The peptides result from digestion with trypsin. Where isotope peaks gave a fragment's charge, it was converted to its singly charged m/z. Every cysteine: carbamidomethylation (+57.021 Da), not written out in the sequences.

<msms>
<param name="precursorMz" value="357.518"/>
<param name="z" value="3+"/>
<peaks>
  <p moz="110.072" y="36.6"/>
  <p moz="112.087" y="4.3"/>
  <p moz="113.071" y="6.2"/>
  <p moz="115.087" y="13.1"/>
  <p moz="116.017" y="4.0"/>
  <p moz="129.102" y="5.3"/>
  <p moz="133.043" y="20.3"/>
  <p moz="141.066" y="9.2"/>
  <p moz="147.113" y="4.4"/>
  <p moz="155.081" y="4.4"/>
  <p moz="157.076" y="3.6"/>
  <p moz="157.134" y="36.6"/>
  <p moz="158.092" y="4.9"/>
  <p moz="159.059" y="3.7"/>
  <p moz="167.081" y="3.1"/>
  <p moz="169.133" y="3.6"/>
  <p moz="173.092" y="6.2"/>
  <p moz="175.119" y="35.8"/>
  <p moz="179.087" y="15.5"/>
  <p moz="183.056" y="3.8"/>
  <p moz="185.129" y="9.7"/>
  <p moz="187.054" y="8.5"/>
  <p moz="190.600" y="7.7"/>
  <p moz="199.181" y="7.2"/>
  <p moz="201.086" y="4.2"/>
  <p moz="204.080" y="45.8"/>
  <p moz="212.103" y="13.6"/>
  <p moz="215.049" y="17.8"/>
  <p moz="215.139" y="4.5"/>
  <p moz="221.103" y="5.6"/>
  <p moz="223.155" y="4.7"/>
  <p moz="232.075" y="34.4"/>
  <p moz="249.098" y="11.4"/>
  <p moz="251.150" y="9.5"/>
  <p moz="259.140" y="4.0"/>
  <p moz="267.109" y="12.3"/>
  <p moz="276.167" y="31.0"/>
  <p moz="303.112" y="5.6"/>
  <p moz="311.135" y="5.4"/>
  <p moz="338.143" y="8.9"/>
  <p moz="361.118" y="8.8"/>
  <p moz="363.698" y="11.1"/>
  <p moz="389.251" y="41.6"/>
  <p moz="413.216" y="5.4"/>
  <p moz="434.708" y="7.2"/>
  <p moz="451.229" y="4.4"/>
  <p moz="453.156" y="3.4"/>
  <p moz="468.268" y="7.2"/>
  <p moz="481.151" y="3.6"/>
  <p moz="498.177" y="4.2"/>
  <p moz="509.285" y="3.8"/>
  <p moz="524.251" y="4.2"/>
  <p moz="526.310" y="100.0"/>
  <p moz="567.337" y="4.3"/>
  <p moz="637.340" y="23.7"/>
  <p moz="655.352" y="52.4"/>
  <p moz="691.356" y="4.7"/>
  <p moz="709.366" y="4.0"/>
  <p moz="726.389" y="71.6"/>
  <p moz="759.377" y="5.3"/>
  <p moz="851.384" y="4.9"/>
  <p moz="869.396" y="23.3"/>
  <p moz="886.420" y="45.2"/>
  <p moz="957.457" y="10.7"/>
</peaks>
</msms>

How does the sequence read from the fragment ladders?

With m/z 357.518 and charge 3+, the precursor has a neutral mass of 1069.532 Da.

y ladder from the C-terminus, baseline water + proton = 19.018:
y1 175.119: +156.101 = R
y2 276.167: +101.048 = T
y3 389.251: +113.084 = L/I
y4 526.310: +137.059 = H
y5 655.352: +129.042 = E
y6 726.389: +71.037 = A
y7 886.420: +160.031 = C(+57.02)
y8 957.457: +71.037 = A
Delta (MH+ - last y): 113.08 = L/I

Record: peptide LACAEHLTR, matched; mass 1069.534 Da, calculated. Caveat: nothing in these steps tells L from I.

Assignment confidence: 0.99
Peak assignments: imm. H = 110.07; imm. R-17 = 112.09; imm. C(cam) = 133.04; a2 = 157.13; y1-17 = 158.09; internal AE-28 = 173.09; y1 = 175.12; b2 = 185.13; internal AE = 201.09; internal AC-28 = 204.08; internal LT = 215.14; internal HL-28 = 223.16; internal AC = 232.08; internal EH-18 = 249.10; internal HL = 251.15; y2-17 = 259.14; internal EH = 267.11; y2 = 276.17; internal ACA = 303.11; internal AEH = 338.14; internal CAE = 361.12; y6^2+ = 363.70; y3 = 389.25; y7-18^2+ = 434.71; internal AEHL = 451.23; internal CAEH = 498.18; y4-17 = 509.29; y4 = 526.31; y5-18 = 637.34; y5 = 655.35; y6-17 = 709.37; y6 = 726.39; y7-17 = 869.40; y7 = 886.42; y8 = 957.46